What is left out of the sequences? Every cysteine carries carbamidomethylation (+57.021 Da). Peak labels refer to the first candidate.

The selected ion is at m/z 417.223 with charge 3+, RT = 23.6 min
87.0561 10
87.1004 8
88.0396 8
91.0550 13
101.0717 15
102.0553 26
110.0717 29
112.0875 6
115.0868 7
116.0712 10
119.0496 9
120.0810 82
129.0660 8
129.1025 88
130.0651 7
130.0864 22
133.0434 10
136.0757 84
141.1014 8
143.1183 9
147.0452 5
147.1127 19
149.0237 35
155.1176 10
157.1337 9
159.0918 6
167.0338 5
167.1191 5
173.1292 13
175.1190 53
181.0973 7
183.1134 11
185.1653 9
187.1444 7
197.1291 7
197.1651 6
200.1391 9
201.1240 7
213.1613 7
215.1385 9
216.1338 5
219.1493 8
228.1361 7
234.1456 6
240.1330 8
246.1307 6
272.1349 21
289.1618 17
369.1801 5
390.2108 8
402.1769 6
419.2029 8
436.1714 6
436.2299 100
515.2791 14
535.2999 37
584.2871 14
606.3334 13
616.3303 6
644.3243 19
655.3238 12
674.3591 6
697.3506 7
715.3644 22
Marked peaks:
- 175.12: y1 +R
- 289.16: y2 +N
- 436.23: y3 +F
- 535.30: y4 +V
- 606.33: y5 +A
- 515.28: b5
- 644.32: b6 +E
- 715.36: b7 +A
- 272.13: y2-NH3
- 419.20: y3-NH3
- 141.10: b3-H2O++
- 697.35: b7-H2O
- 616.33: a6
- 87.06: imm(N)
- 88.04: imm(D)
- 102.06: imm(E)
- 112.09: imm(R-NH3)
- 120.08: imm(F)
Peptide candidates:
1) KLGTDEAVFNR (99%)
Backbone bonds with an ion: 6 of 10
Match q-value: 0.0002
Protein's organism: Elysia crispata
Neutral mass: 1248.647 Da
Residues whose order the peaks leave open: K1-D5

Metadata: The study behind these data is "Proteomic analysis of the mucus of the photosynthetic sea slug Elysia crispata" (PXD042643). The sample was obtained from Elysia crispata. The digesting enzyme was trypsin. Data were collected with HCD fragmentation on Q Exactive.